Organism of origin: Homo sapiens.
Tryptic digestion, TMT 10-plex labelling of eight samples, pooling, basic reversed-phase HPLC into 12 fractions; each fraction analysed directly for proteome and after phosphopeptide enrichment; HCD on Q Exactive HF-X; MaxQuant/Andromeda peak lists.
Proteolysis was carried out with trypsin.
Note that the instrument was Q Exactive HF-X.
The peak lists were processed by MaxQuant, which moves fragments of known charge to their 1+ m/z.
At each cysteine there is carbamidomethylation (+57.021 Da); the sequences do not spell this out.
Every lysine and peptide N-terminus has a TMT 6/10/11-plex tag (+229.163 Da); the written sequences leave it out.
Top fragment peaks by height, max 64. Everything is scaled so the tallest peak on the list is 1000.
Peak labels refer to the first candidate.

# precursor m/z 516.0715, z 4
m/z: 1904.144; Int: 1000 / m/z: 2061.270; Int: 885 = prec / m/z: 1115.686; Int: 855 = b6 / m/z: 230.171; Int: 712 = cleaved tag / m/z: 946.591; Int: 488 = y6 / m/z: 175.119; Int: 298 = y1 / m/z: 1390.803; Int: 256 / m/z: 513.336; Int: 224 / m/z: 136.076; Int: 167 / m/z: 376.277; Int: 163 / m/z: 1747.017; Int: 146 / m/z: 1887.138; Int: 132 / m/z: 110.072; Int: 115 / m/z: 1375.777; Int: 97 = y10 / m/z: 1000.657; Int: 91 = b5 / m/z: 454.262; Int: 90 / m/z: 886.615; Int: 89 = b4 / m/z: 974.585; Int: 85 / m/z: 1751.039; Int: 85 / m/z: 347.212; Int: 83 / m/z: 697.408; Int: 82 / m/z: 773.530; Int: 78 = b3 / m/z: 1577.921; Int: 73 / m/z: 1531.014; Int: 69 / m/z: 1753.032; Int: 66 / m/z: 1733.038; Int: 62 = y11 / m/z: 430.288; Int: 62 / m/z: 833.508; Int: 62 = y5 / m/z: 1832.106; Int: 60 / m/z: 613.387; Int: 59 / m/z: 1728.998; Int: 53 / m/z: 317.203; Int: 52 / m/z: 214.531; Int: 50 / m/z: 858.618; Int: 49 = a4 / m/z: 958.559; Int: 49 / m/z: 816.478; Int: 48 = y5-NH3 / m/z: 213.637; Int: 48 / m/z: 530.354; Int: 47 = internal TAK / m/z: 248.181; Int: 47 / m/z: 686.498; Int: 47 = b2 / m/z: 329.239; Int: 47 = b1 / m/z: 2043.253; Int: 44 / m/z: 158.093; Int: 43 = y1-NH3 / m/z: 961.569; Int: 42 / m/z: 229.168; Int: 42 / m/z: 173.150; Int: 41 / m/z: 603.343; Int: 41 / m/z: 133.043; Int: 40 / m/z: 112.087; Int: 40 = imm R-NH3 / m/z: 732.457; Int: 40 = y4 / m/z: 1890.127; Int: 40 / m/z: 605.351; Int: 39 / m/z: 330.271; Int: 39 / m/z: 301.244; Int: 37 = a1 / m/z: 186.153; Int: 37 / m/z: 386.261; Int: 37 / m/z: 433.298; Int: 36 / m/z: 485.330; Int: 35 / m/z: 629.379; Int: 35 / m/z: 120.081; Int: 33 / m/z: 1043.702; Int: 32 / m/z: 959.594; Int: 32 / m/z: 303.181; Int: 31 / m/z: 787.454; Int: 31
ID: VKSLNDITAKER
Certainty: secure
Modifications: only the fixed ones; Formula: C82[13C]12H164N21[15N]3O26; Monoisotopic mass: 2060.2562 Da; Precursor error: +0.3 ppm; Explained intensity: 51%; Protein: ATP synthase peripheral stalk subunit OSCP, mitochondrial (ATP5PO, P48047); Protein's organism: Homo sapiens